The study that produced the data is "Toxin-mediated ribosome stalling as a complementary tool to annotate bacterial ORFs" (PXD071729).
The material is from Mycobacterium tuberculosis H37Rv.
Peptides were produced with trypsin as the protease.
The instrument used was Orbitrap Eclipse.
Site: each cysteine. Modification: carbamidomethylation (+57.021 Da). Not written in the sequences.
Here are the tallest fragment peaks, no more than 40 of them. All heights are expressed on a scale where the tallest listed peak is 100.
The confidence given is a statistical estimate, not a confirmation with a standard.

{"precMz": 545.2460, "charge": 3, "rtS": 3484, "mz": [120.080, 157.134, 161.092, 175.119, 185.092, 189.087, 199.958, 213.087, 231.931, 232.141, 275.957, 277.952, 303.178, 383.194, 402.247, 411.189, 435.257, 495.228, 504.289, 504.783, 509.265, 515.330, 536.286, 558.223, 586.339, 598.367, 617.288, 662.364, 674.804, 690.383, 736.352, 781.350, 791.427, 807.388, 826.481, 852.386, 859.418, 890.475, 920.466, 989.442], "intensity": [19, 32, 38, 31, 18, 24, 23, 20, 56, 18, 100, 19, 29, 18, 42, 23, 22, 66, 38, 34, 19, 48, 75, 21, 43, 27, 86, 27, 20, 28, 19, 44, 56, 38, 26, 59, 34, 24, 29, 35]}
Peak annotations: 175.119 y1 | 781.350 y6 | 852.386 y7 | 989.442 y8 | 495.228 y8(2+) | 617.288 y10(2+) | 674.804 y11(2+) | 189.087 b2 | 161.092 a2 | 120.080 imm F
Sequence: TSPDPFHANEYAER (confident, 99%)
PTMs: none; Protein: Probable conserved Mce associated protein (Rv0177, O07421); Protein's organism: Mycobacterium tuberculosis; Neutral mass: 1632.716 Da; Termini: one end was not made by the enzyme; Order taken from the database: T1-S2, P5-F6, N9-E13